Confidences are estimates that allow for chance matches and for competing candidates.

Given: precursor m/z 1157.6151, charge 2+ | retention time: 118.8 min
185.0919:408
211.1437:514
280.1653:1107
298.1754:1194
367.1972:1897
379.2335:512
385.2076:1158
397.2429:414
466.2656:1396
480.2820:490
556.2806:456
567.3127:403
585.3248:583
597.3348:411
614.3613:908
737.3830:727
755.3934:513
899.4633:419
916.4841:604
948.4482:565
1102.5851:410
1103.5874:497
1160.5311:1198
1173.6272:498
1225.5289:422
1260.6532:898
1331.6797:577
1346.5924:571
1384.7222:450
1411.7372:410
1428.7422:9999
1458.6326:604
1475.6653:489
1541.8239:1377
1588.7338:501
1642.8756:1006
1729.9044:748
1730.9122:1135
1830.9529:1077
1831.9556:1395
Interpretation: SPLSVTSTLPASASVNTSPQTIR [0.99]
Modifications: none
Precursor error: -0.8 ppm
Explained intensity: 81%
From protein: SbsA Ig-like domain-containing protein (CT2013, Q8KAY5)
Position in protein: 36-58
Organism: Chlorobaculum tepidum
Precursor neutral mass: 2313.216 Da
Residues whose order the peaks leave open: S1-P2, S14-V15, N16-S18, P19-R23
Explained peaks:
185.0919:408 = b_2
211.1437:514 = int PL
280.1653:1107 = b_3-H2O
298.1754:1194 = b_3
367.1972:1897 = b_4-H2O
379.2335:512 = unknown
385.2076:1158 = b_4
397.2429:414 = int PLSV
466.2656:1396 = b_5-H2O
480.2820:490 = unknown
556.2806:456 = unknown
567.3127:403 = b_6-H2O
585.3248:583 = b_6
597.3348:411 = y_5-NH3
614.3613:908 = y_5
737.3830:727 = unknown
755.3934:513 = b_8-H2O
899.4633:419 = y_8-NH3
916.4841:604 = y_8
948.4482:565 = unknown
1102.5851:410 = y_10
1103.5874:497 = y_10 M+1
1160.5311:1198 = unknown
1173.6272:498 = y_11
1225.5289:422 = unknown
1260.6532:898 = y_12
1331.6797:577 = y_13
1346.5924:571 = unknown
1384.7222:450 = unknown
1411.7372:410 = unknown
1428.7422:9999 = y_14
1458.6326:604 = unknown
1475.6653:489 = unknown
1541.8239:1377 = y_15
1588.7338:501 = unknown
1642.8756:1006 = y_16
1729.9044:748 = y_17
1730.9122:1135 = y_17 M+1
1830.9529:1077 = y_18
1831.9556:1395 = y_18 M+1

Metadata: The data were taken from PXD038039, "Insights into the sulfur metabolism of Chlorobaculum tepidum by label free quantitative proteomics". The sample was obtained from Chlorobaculum tepidum TLS. Sample details: material: whole cell lysate; time: 20 hours post incubation. The digesting enzyme was trypsin. Method used for fragmentation: HCD.